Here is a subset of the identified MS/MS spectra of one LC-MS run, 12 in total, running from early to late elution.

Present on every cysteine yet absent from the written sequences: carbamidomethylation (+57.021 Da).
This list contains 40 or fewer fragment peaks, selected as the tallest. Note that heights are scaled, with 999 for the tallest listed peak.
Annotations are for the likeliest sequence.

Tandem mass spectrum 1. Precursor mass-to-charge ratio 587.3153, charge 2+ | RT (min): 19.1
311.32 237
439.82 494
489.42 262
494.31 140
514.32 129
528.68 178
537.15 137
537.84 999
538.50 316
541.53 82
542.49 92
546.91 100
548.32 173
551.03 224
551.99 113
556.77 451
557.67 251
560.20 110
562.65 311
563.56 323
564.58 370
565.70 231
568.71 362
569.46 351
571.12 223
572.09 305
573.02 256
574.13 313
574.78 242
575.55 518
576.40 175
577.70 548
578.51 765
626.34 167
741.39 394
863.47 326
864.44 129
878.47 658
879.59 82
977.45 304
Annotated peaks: y3 311.32, y6 626.34, y7 741.39, y8 878.47, y8++ 439.82, y9 977.45, y9++ 489.42, y10++ 537.84, b5 548.32, b8 863.47, p-H2O++ 578.51, b8 isotope 864.44, y8 isotope 879.59
Putative peptide: VPVHDVTDASK[Label:13C(6)]
Conf.: 99%
Next best: none
Theoretical neutral mass: 1172.6133 Da; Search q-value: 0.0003

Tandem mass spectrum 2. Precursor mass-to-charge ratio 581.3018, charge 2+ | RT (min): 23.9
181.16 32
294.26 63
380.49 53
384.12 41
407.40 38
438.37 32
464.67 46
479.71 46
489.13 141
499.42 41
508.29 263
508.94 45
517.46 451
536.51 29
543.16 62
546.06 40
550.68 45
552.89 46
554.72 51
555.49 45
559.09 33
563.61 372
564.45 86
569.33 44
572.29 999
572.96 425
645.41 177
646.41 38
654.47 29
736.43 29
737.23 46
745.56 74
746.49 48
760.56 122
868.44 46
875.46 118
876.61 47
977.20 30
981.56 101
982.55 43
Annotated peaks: y1 181.16, y2 294.26, y3 407.40, y4 508.29, y5 645.41, y6 760.56, y7 875.46, y7++ 438.37, y10++ 552.89, b7 654.47, b9 868.44, b10 981.56, b5-H2O 384.12, b8-H2O 737.23, y8++ or a6 489.13, y9++ or b6 517.46, p-H2O++ 572.29, y5 isotope 646.41, y7 isotope 876.61, b10 isotope 982.55
Putative peptide: GAGTDDHTLIR[Label:13C(6)]
Conf.: 99%
Next best: none
Theoretical neutral mass: 1160.5881 Da; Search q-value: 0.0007

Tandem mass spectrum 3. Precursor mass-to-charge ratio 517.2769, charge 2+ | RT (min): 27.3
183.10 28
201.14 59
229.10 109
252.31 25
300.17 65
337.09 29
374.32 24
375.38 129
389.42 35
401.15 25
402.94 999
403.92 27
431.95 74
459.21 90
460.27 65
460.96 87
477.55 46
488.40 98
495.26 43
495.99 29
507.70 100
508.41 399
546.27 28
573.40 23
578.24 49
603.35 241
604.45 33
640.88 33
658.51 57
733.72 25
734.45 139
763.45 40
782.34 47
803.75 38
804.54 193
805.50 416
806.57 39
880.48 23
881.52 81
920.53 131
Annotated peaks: y2 252.31, y3 389.42, y4 488.40, y5 603.35, y6 734.45, y7 805.50, y7++ 402.94, y8 920.53, y8++ 460.96, b2 229.10, b3 300.17, b5 546.27, b7 782.34, b8 881.52, a2 201.14, p-H2O++ 508.41, y5 isotope 604.45, y7 isotope 806.57
Putative peptide: IDAMDVHVK[Label:13C(6)]
Conf.: 99%
Next best: none
Theoretical neutral mass: 1032.5369 Da; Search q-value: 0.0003

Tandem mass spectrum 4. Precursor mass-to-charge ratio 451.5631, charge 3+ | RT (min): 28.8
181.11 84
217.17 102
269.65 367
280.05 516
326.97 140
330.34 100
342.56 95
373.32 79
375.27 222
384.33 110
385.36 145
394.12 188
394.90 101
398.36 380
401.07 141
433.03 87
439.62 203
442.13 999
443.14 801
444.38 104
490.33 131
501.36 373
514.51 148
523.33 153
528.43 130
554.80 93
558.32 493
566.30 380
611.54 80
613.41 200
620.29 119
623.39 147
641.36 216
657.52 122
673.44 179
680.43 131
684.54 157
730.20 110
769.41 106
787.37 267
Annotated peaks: y1 181.11, y2 280.05, y4 558.32, y5 673.44, y6 730.20, y7 787.37, y7++ 394.12, y10++ 554.80, y11++ 620.29, b5 566.30, b6 623.39, b7 680.43, b8++ 398.36, b10-H2O++ 528.43, a2 217.17
Putative peptide: LMHAIGGDDYVR[Label:13C(6)]
Conf.: 99%
Next best: none
Theoretical neutral mass: 1351.6650 Da; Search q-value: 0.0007

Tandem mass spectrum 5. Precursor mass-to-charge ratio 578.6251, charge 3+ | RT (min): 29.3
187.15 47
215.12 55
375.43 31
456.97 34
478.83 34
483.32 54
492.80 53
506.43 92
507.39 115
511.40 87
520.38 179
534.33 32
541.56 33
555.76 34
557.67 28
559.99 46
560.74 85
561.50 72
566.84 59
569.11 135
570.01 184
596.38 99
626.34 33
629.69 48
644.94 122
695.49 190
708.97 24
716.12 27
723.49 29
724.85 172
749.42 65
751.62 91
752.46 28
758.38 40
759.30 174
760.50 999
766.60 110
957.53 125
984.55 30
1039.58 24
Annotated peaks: y4 483.32, y5 596.38, y6 695.49, y12++ 644.94, y13++ 724.85, y14++ 760.50, y14+++ 507.39, b2 215.12, b10 1039.58, b10++ 520.38, b11++ 570.01, b12++ 626.34, y14-H2O++ 751.62, b10-H2O++ 511.40, b11-H2O++ 560.74, a2 187.15
Putative peptide: DVACGANHTLVLDSQK[Label:13C(6)]
Conf.: 90%
Next best: none
Theoretical neutral mass: 1732.8510 Da; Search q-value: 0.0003

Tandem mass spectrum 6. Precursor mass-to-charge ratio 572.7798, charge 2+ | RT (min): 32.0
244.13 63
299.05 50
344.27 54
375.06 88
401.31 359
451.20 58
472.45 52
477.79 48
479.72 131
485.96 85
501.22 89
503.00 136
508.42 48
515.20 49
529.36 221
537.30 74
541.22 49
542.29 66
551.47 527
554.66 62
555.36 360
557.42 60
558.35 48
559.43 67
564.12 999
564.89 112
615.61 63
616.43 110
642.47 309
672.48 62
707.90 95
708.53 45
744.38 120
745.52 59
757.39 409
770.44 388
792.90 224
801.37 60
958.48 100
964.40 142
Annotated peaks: y2 344.27, y3 401.31, y4 529.36, y5 642.47, y6 770.44, y7++ 451.20, y8 958.48, y8++ 479.72, b3 244.13, b4 375.06, b6 616.43, b7 744.38, b8 801.37, b9 964.40, p-H2O++ 564.12, b7 isotope 745.52
Putative peptide: DAGMQLQGYR[Label:13C(6)]
Conf.: 99%
Next best: none
Theoretical neutral mass: 1143.5438 Da; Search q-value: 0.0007

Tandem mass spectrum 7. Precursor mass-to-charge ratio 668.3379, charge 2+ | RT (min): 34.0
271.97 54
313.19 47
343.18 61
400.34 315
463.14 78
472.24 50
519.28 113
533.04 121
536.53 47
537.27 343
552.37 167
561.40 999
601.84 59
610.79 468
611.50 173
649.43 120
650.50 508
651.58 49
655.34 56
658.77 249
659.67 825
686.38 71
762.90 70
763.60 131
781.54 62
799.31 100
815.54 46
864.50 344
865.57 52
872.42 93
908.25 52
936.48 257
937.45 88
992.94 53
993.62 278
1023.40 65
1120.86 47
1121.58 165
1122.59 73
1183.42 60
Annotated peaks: y2 313.19, y3 400.34, y4 537.27, y5 650.50, y6 763.60, y7 864.50, y8 993.62, y9++ 533.04, y10 1121.58, y10++ 561.40, y11++ 610.79, b3 271.97, b4 343.18, b5 472.24, b7 686.38, b8 799.31, b9 936.48, b10 1023.40, b11 1183.42, y4-H2O 519.28, y10-H2O++ 552.37, y11-H2O++ 601.84, b8-H2O 781.54, p-H2O++ 659.67, y5 isotope 651.58, y7 isotope 865.57, b9 isotope 937.45, y10 isotope 1122.59
Putative peptide: DVGAETLLHSCK[Label:13C(6)]
Conf.: 99%
Next best: none
Theoretical neutral mass: 1334.6596 Da; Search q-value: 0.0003

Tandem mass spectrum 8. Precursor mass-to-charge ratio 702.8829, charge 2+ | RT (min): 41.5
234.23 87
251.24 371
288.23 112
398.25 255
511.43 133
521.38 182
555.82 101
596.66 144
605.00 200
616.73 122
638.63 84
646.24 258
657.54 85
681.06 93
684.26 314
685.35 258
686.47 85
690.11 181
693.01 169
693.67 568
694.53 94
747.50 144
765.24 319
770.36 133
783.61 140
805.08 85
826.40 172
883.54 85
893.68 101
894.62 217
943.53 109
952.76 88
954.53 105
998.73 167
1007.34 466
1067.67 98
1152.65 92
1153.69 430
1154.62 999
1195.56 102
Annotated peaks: y7 765.24, y8 894.62, y9 1007.34, y10 1154.62, b2 251.24, b3 398.25, b4 511.43, b8 954.53, b9 1067.67, b10 1195.56, y7-H2O 747.50, p-H2O++ 693.67
Putative peptide: IHFIEAQDLQGK[Label:13C(6)]
Conf.: 99%
Next best: none
Theoretical neutral mass: 1403.7504 Da; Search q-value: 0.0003

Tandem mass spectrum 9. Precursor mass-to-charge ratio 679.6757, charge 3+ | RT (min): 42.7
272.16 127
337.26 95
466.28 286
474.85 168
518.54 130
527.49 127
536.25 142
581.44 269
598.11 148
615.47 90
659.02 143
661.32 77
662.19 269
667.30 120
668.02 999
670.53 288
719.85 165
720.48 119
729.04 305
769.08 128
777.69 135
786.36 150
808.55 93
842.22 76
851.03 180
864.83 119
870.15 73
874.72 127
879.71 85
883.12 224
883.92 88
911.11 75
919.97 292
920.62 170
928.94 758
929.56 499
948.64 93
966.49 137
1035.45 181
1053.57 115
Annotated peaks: y3 337.26, y4 466.28, y5 581.44, y7 808.55, y9 966.49, y10 1053.57, b10++ 536.25, b12++ 615.47, b14++ 729.04, b15++ 786.36, b16++ 851.03, b17++ 879.71, b18++ 928.94, y9-H2O++ 474.85, b13-H2O++ 670.53, b14-H2O++ 719.85, b18-H2O++ 919.97, y10++ or b10-H2O++ 527.49
Putative peptide: NLHQSGFSLSGTQVDEGVR[Label:13C(6)]
Conf.: 90%
Next best: none
Theoretical neutral mass: 2036.0019 Da; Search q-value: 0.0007

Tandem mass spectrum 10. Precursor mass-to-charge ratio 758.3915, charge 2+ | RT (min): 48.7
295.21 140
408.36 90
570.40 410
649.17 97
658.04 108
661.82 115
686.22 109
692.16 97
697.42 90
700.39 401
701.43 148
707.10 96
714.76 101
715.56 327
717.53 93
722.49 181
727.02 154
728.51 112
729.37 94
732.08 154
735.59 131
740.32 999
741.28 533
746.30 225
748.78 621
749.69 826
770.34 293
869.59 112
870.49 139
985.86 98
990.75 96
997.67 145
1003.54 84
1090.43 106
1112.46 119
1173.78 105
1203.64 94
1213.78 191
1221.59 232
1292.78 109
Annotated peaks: y3 295.21, y4 408.36, y7 770.34, y8 869.59, y9 997.67, y10 1112.46, y11 1213.78, y12++ 658.04, b7 746.30, b11 1221.59, b12 1292.78, b10-H2O 1090.43, b11-H2O 1203.64, p-H2O++ 749.69
Putative peptide: NSTTDQVYQAIAAK[Label:13C(6)]
Conf.: 99%
Next best: none
Theoretical neutral mass: 1514.7672 Da; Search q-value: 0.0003

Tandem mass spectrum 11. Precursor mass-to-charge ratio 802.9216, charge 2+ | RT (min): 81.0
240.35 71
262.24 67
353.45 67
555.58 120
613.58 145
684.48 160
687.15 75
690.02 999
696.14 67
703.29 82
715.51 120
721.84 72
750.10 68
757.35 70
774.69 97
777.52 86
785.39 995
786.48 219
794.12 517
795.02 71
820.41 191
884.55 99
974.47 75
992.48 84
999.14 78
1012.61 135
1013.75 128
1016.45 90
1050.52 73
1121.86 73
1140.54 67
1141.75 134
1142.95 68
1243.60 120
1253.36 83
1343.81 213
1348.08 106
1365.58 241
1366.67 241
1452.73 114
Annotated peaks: y2 240.35, y3 353.45, y5 613.58, y6 684.48, y7 785.39, y8 884.55, y9 1012.61, y10 1141.75, y12 1343.81, b2 262.24, b7 820.41, b9 992.48, b12 1365.58, b13 1452.73, b6-H2O 703.29, b9-H2O 974.47, p-H2O++ 794.12, y7 isotope 786.48, y10 isotope 1142.95, b12 isotope 1366.67
Putative peptide: NFTTEQVTAM[Oxidation]LLSK[Label:13C(6)]
Conf.: 99%
Next best: none
Theoretical neutral mass: 1603.8223 Da; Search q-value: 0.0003

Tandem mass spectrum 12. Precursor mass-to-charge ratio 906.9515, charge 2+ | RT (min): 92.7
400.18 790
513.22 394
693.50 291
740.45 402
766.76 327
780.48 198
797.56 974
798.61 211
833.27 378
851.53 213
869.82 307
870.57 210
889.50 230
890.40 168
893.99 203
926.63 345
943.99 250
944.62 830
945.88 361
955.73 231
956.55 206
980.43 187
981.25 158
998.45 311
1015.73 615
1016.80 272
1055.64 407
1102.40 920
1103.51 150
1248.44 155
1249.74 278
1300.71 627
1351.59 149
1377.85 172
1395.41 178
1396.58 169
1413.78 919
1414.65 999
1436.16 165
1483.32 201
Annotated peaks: y3 400.18, y4 513.22, y6 740.45, y7 797.56, y8 944.62, y9 1015.73, y10 1102.40, y11 1249.74, b12 1300.71, b13 1413.78, b6-H2O 693.50, b8-H2O 851.53, b10-H2O 1055.64, b7-H2O or y7-NH3 780.48, y9 isotope 1016.80, y10 isotope 1103.51, b13 isotope 1414.65
Putative peptide: ALYDTFSAFGNILSCK[Label:13C(6)]
Conf.: 99%
Next best: none
Theoretical neutral mass: 1811.8860 Da; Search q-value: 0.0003

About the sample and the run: The sample derives from Mus musculus. Recorded for this sample: strain: TtT/GF; material: cultured cells; silac mix: vehicle (light) and TGFβ (heavy); fraction: fraction 8. The peptides come from proteins digested with trypsin. Measurements were performed with LTQ Orbitrap as the instrument. Expect fragment mass errors of up to 0.5 m/z.